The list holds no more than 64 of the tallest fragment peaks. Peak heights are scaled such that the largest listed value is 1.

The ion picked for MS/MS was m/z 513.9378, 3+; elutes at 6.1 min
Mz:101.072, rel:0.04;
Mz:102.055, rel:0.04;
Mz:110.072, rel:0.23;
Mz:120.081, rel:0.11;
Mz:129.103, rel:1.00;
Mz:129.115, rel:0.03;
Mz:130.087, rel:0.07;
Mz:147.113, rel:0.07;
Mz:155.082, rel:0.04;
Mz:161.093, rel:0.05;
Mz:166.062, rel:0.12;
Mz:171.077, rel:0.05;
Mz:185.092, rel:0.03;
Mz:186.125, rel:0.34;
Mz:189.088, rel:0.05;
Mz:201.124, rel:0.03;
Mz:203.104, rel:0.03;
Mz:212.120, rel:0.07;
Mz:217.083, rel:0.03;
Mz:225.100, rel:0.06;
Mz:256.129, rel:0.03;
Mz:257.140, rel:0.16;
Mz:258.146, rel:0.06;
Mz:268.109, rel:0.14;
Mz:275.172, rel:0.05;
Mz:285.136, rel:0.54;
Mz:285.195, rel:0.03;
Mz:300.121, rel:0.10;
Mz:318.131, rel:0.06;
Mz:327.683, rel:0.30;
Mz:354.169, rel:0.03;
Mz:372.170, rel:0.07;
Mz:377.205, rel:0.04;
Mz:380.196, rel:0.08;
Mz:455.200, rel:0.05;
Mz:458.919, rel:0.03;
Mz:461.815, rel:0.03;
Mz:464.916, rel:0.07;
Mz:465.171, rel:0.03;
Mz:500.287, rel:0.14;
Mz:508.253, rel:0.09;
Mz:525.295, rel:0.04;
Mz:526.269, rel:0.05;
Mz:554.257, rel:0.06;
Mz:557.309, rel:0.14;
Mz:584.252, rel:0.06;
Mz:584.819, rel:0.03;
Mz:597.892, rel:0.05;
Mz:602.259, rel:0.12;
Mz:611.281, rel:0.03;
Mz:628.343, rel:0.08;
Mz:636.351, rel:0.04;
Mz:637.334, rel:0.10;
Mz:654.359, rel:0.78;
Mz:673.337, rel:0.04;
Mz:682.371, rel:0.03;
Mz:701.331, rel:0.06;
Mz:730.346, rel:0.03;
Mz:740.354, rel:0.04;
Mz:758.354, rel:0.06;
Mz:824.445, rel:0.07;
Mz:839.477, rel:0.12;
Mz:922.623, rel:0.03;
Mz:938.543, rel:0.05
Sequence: FHSTEVGKPGPQQK, 0.99
Molecular formula: C68H106N20O21
Calculated monoisotopic mass: 1538.7841 Da
Precursor mass error: +4.8 ppm
Bonds covered: 11 of 13
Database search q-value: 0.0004
Protein match: External NADH-ubiquinone oxidoreductase 2, mitochondrial (NDE2, Q07500)
Protein positions: 27-40
Organism: Saccharomyces cerevisiae
Precursor neutral mass: 1538.792 Da
Ions assigned:
* 101.072 = imm(Q)
* 102.055 = imm(E)
* 110.072 = imm(H)
* 120.081 = imm(F)
* 129.103 = y1-H2O
* 130.087 = y1-NH3
* 147.113 = y1
* 155.082 = internal PG
* 161.093 = internal ST-CO
* 171.077 = internal ST-H2O
* 186.125 = internal GK
* 189.088 = internal ST
* 225.100 = internal HS
* 257.140 = a2
* 258.146 = y2-NH3
* 275.172 = y2
* 285.136 = b2
* 285.195 = internal VGK
* 300.121 = internal STE-H2O
* 318.131 = internal STE
* 327.683 = y6(2+)
* 372.170 = b3
* 380.196 = internal PGPQ
* 455.200 = b4-H2O
* 464.916 = y13(3+)
* 500.287 = y4
* 508.253 = parent-NH3(3+)
* 525.295 = y10-H2O(2+)
* 557.309 = y5
* 584.252 = b5-H2O
* 584.819 = y11(2+)
* 602.259 = b5
* 628.343 = y12(2+)
* 637.334 = y6-NH3
* 654.359 = y6
* 673.337 = a6
* 701.331 = b6
* 758.354 = b7
* 839.477 = y8
* 938.543 = y9

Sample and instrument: In terms of species, the sample is from Saccharomyces cerevisiae. Experimental condition: material: mitochondria; genotype: wild type; method: Orbitrap Exploris 480, DDA positive mode. Digested with trypsin. The technique used to fragment the peptides was HCD.